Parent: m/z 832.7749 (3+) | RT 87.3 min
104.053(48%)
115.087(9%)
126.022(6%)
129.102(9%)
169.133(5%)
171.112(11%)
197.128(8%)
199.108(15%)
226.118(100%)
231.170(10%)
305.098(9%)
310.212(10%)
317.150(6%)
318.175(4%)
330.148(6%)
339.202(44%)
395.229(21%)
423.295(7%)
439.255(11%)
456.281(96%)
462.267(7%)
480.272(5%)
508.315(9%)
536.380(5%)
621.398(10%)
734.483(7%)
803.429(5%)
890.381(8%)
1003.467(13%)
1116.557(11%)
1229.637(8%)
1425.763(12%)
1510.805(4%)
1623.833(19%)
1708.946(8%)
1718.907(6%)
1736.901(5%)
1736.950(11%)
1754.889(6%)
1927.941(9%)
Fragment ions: [(231.170, "y2 +LV"), (456.281, "y4 +PQ"), (305.098, "b2 +[Acetyl]-MM"), (1927.941, "b18"), (439.255, "y4-NH3"), (310.212, "int. PVI"), (330.148, "int. MPT"), (339.202, "int. IPQ"), (395.229, "int. PTPV"), (423.295, "int. PVIL"), (508.315, "int. PTPVI"), (536.380, "int. PVILL"), (621.398, "int. PTPVIL"), (104.053, "imm M")]
ID: [Acetyl]-MMPTPVILLKEGTDSSQGIPQLV - low
Measured neutral mass: 2495.303 Da

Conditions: Organism: Mus musculus. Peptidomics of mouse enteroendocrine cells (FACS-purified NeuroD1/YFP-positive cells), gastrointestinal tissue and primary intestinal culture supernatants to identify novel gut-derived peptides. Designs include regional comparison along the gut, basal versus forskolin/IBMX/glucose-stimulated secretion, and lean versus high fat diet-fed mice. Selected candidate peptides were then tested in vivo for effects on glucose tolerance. The analysis was done without digesting the sample with a protease. Mass spectrometer: Q Exactive.